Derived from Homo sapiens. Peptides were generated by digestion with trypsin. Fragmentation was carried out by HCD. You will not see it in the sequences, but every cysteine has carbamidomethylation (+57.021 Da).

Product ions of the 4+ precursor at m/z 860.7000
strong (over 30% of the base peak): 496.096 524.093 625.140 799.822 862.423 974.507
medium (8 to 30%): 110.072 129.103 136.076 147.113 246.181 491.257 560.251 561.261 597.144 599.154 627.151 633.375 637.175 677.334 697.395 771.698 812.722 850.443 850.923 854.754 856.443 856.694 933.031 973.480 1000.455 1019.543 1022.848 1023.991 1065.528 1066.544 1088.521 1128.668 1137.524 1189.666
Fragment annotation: 147.113 = y1 | 246.181 = y2 | 1000.455 = y8 | 1137.524 = y9 | 973.480 = y17++ | 1023.991 = y18++ | 1128.668 = b11 | 633.375 = b12++ | 697.395 = b13++ | 933.031 = b18++ | 1065.528 = b29+++ | 129.103 = y1-H2O | 560.251 = y9-H2O++ | 856.443 = precursor-NH3++++ | 110.072 = imm. H | 136.076 = imm. Y | 856.694 = precursor-NH3++++ M+1
Best match: TASLSGRTKLLHQTGLSLYSTSHGFYEEEVK 90%
Error: +8.4 ppm | Protein: Ethylmalonyl-CoA decarboxylase (ECHDC1, Q9NTX5) | Location: 14-44 | Residues the ladder does not order: T1-L11, G15-L18, Y19-S22, G24-E29